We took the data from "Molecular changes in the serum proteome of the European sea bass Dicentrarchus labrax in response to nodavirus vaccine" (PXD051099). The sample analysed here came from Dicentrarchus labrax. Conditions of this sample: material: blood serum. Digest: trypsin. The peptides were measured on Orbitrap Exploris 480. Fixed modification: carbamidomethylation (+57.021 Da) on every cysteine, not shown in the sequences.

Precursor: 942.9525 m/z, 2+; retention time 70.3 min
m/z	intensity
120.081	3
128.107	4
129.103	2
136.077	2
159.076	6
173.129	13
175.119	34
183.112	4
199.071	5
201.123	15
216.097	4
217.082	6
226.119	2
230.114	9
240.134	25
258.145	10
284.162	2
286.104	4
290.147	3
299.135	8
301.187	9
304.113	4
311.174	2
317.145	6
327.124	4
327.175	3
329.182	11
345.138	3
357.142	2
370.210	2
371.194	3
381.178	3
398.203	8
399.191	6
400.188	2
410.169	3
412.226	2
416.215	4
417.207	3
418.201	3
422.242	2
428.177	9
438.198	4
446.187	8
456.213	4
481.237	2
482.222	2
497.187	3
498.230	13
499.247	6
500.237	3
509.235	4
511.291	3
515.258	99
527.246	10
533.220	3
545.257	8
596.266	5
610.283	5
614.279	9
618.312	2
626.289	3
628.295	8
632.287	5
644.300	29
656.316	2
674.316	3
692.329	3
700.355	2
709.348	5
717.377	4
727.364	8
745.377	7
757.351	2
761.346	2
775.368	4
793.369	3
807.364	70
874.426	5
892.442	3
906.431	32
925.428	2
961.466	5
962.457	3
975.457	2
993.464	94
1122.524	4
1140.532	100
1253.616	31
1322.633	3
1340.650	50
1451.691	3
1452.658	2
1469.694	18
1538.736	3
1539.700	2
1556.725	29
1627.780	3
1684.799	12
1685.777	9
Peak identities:
mz,ion
175.119,y1+ +R
290.147,y2+ +D
418.201,y3+ +Q
515.258,y4+ +P
644.300,y5+ +E
807.364,y6+ +Y
906.431,y7+ +V
993.464,y8+ +S
1140.532,y9+ +F
1253.616,y10+ +L
1340.650,y11+ +S
1469.694,y12+ +E
1556.725,y13+ +S
201.123,b2+ +VT
258.145,b3+ +G
329.182,b4+ +A
416.215,b5+ +S
545.257,b6+ +E
632.287,b7+ +S
745.377,b8+ +L
892.442,b9+ +F
498.230,y4-NH3+
626.289,y5-H2O+
975.457,y8-H2O+
1122.524,y9-H2O+
618.312,y10-H2O++
1322.633,y11-H2O+
1451.691,y12-H2O+
1452.658,y12-NH3+
1539.700,y13-NH3+
183.112,b2-H2O+
240.134,b3-H2O+
311.174,b4-H2O+
398.203,b5-H2O+
527.246,b6-H2O+
614.279,b7-H2O+
727.364,b8-H2O+
874.426,b9-H2O+
961.466,b10-H2O+
173.129,a2+
301.187,a4+
717.377,a8+
159.076,TG internal
199.071,SE-H2O internal
216.097,GAS internal
217.082,SE internal
226.119,PQ internal
230.114,TGA internal
286.104,SES-H2O internal
304.113,SES internal
317.145,TGAS internal
345.138,GASE internal
120.081,immonium F
136.077,immonium Y
Best hit: VTGASESLFSVYEPQDR
Conf.: almost certain, 99%
PTMs: none
Formula: C82H125N21O30
Theoretical neutral mass: 1883.8901 Da
Share of listed intensity explained: 82%
Bonds covered: 15 of 16
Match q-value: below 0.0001